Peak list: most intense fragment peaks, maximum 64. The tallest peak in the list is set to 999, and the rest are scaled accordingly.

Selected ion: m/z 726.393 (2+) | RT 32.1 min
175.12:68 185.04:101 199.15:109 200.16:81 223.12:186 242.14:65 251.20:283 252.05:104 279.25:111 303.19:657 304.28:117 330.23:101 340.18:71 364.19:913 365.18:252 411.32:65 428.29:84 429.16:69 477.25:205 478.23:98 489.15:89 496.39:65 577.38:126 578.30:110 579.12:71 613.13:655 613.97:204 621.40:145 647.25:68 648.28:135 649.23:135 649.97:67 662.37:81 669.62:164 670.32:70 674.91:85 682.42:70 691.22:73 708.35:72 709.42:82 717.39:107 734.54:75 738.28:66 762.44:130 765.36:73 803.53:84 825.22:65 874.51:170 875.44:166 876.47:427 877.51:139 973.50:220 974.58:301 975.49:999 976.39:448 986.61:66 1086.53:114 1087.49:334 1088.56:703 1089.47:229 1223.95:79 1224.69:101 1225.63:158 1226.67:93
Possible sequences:
  ILHIVNLC[Carbamidomethyl]ADQR (99%)
Elemental formula: C62H106N20O18S; Theoretical neutral mass: 1450.7715 Da; Explained intensity: 57%; Bonds covered: 9 of 11; Observed mass: 1450.771 Da; Order taken from the database: A9-D10
Fragment assignments:
mz,ion
175.12,y1
303.19,y2
489.15,y4
649.23,y5
762.44,y6
876.47,y7
975.49,y8
1088.56,y9
1225.63,y10
613.13,y10++
364.19,b3
477.25,b4
803.53,b7
199.15,a2
717.39,precursor-H2O++
365.18,b3 isotope
877.51,y7 isotope
976.39,y8 isotope
1089.47,y9 isotope
1226.67,y10 isotope

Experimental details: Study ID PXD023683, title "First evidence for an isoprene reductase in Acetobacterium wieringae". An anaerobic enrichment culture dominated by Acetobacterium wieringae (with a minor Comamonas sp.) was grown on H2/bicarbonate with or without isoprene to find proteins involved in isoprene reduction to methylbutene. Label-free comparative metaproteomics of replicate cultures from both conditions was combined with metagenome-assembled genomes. Sample details: organism: enrichment culture (Acetobacterium wieringae and Comamonas sp.); material: cells; medium: H2/bicarbonate minimal medium; treatment: isoprene; time: 10 days. Protease for the digest: trypsin. For these measurements the instrument was Orbitrap Fusion Lumos and fragmentation was done by HCD. Fragment tolerance: 0.5 m/z.